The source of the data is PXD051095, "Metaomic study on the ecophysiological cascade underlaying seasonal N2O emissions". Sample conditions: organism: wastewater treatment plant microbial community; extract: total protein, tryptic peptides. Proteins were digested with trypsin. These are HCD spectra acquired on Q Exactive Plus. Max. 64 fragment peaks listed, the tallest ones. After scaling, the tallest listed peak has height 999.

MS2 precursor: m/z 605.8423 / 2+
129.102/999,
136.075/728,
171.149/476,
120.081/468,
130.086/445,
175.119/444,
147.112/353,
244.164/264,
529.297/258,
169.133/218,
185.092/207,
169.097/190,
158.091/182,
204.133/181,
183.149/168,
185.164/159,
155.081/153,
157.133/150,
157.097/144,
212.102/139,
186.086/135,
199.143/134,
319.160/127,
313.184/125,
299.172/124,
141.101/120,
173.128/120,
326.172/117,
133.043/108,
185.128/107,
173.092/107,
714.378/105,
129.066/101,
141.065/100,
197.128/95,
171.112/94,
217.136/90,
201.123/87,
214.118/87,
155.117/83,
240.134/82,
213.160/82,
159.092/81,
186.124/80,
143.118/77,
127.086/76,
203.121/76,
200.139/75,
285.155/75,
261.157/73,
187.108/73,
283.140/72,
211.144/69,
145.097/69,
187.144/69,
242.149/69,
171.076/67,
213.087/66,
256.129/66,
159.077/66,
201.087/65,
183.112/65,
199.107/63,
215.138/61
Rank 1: VVNALGQPIDGK (prob. 60%) / VVNAIGQPIDGK (prob. 40%)
Observed mass: 1209.670 Da
Peak labels (best match):
y1-H2O: 129.102
y1-NH3: 130.086
y1: 147.112
a2: 171.149
y2-H2O: 186.124
y2-NH3: 187.108
b2: 199.143
y2: 204.133
internal ALG: 242.149
internal GQP: 283.140
internal VNA: 285.155
internal NAL: 299.172
b3: 313.184
y3: 319.160
internal PID: 326.172
y5: 529.297
y7: 714.378